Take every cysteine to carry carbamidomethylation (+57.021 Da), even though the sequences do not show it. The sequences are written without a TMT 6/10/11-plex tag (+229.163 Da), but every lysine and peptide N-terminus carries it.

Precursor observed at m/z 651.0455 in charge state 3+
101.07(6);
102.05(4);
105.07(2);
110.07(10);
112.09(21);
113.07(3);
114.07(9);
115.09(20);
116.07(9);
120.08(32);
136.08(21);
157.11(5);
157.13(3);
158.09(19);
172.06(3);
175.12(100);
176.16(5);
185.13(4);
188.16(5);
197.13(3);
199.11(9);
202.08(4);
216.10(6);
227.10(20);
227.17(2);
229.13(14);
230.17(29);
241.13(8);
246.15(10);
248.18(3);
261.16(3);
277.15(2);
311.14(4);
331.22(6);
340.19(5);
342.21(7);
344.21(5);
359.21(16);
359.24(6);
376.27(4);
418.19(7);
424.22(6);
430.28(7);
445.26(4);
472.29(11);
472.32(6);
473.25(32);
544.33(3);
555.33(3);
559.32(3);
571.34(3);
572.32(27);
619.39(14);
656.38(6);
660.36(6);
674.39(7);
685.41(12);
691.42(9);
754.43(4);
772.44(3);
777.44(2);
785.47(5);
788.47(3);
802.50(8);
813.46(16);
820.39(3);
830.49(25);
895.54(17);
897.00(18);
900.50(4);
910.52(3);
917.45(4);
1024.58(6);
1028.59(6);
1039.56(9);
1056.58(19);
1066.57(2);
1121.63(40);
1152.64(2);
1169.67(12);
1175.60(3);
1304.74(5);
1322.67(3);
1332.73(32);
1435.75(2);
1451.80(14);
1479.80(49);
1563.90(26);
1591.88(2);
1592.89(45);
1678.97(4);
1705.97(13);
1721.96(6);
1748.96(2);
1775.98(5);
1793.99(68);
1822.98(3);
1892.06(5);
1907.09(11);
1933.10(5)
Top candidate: ELTTRPEIYFLLAR
Estimated confidence: near certain
Modifications: only the fixed ones; Monoisotopic mass: 1950.1141 Da; Mass error: +0.3 ppm; Matched intensity: 63%; Bonds covered: 12 of 13; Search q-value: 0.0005; Source protein: Phosphoinositide phospholipase C (NEMVEDRAFT_v1g89019, A7RPQ0); Residues: 216-229; Neutral mass: 1950.115 Da
What each peak is:
- y1, 175.12
- y2, 246.15
- y3, 359.24
- y4, 472.32
- y5, 619.39
- y7, 895.54
- y8, 1024.58
- y9, 1121.63
- b1, 359.21
- b2, 472.29
- b4, 674.39
- b5, 830.49
- b7, 1056.58
- b8, 1169.67
- b9, 1332.73
- b10, 1479.80
- b11, 1592.89
- b12, 1705.97
- y1-H2O, 157.11
- y1-NH3, 158.09
- y2-NH3, 229.13
- y3-NH3, 342.21
- b3-H2O, 555.33
- b4-H2O, 656.38
- b5-NH3, 813.46
- b6-NH3, 910.52
- b7-NH3, 1039.56
- b8-NH3, 1152.64
- a1, 331.22
- a5, 802.50
- a7, 1028.59
- a9, 1304.74
- a10, 1451.80
- int(LA-CO), 157.13
- int(LA), 185.13
- int(PE-CO), 199.11
- int(PE), 227.10
- int(LL), 227.17
- int(FL), 261.16
- int(IY), 277.15
- int(YF), 311.14
- int(PEI), 340.19
- int(IYF), 424.22
- imm E, 102.05
- imm R-NH3, 112.09
- imm F, 120.08
- imm Y, 136.08
- whole tag, 230.17

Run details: The biological source of the sample is Nematostella vectensis. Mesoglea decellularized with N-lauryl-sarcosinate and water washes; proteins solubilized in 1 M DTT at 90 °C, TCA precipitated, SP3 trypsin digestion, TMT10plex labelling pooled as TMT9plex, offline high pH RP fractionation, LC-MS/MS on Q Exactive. Experimental condition: material: decellularized mesoglea (extracellular matrix). Proteolytic enzyme: trypsin. The data come from Q Exactive.